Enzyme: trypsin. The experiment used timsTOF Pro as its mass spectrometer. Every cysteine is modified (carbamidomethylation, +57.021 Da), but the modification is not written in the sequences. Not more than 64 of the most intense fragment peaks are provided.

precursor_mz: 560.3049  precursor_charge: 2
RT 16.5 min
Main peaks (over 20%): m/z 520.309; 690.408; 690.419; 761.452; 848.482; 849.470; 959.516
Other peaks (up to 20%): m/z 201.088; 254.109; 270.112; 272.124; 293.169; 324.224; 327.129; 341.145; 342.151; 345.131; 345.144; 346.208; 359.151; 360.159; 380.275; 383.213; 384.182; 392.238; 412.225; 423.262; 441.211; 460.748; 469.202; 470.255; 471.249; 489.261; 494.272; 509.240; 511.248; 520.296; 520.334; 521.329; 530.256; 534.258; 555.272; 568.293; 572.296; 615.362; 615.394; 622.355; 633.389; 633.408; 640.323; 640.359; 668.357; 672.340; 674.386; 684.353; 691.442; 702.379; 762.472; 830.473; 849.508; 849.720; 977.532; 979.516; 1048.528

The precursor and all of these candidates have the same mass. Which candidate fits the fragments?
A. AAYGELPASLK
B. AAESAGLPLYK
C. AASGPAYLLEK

AAESAGLPLYK, choice B. b and y ions matched to peaks: 2 for A, 10 for B and 3 for C.

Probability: 0.99
Annotation:
423.262,y3
520.309,y4
633.389,y5
690.419,y6
761.452,y7
848.482,y8
977.532,y9
489.261,y9^2
272.124,b3
359.151,b4
830.473,y8-H2O
959.516,y9-H2O
254.109,b3-H2O
341.145,b4-H2O
469.202,b6-H2O
201.088,int(AE)
324.224,int(LPL)